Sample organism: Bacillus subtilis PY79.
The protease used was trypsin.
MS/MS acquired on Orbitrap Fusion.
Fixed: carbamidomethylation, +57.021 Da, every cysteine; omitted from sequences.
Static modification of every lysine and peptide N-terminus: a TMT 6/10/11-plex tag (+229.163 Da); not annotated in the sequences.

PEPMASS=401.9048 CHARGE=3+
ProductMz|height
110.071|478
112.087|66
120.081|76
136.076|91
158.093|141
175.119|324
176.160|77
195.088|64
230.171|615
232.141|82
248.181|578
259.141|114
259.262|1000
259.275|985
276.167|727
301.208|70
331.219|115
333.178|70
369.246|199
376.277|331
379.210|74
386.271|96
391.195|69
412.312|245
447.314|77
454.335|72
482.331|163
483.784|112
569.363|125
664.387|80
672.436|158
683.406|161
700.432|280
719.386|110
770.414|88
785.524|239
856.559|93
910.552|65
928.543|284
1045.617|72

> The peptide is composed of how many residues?
Number of residues: 8.

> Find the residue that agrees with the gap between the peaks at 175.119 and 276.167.
The peaks are 101.048 apart, matching threonine (T) with residue mass 101.048.

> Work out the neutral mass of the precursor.
It comes to 1202.693 Da, via (m/z − 1.00728) × 3.

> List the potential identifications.
* RISNLDTR	0.99

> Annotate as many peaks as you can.
ion	m/z
y1+	175.119
y2+	276.167
y3+	391.195
b1+	386.271
b4+	700.432
b6+	928.543
y1-NH3+	158.093
y2-NH3+	259.141
b2-NH3+	482.331
b3-NH3+	569.363
b4-NH3+	683.406
a4+	672.436
immonium R-NH3	112.087
tag ion	230.171

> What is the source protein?
Type II restriction enzyme BsuMI component YdiR (ydiR, O35025), residues 56 to 63.